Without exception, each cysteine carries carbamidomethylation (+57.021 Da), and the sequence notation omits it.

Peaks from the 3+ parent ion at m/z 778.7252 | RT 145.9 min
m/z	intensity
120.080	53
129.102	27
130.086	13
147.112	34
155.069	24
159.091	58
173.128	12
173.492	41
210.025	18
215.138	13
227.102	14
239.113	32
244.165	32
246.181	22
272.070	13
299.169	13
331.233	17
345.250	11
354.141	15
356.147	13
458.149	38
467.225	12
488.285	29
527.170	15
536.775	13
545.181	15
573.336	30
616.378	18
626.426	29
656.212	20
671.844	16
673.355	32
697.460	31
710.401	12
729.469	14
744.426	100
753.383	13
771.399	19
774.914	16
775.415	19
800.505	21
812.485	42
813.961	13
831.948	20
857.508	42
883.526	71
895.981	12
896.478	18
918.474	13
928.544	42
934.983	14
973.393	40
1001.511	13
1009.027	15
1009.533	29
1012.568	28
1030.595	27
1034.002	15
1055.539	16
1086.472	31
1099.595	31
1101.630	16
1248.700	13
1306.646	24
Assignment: THDIFEDDIFATEAIKPFPK (confidence 99%)
Mass error: -1.8 ppm
Intensity explained: 27%
Bond coverage: 13 of 19
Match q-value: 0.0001
From protein: WASH complex subunit 2 (Washc2, Q6PGL7)
Protein positions: 1224-1243
Organism: Mus musculus
Order not shown by the fragments: T1-H2, F5-D8, T12-E13, P17-F18
Fragment annotation:
- immonium F, 120.08
- y(1)-H2O, 129.10
- y(1)-NH3, 130.09
- y(1), 147.11
- b(2), 239.11
- y(2), 244.17
- b(3), 354.14
- b(4), 467.23
- y(4), 488.29
- y(5), 616.38
- y(6), 729.47
- y(7), 800.51
- b(8), 973.39
- y(9), 1030.60
- b(9), 1086.47
- y(10), 1101.63
- y(11), 1248.70
Another precursor seems to contribute: IGQGASGTVFTATDVALGQEVAIK (3+, m/z 778.42): b(3) 299.17, y(3) 331.23, y(7) 744.43, b(9) 771.40, y(8) 857.51, b(10) 918.47, y(9) 928.54

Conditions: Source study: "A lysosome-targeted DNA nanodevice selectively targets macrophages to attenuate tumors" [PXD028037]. Sample origin: Mus musculus. Digestion of the proteins employed trypsin. Tandem mass spectra were obtained on Orbitrap Fusion Lumos by means of HCD fragmentation.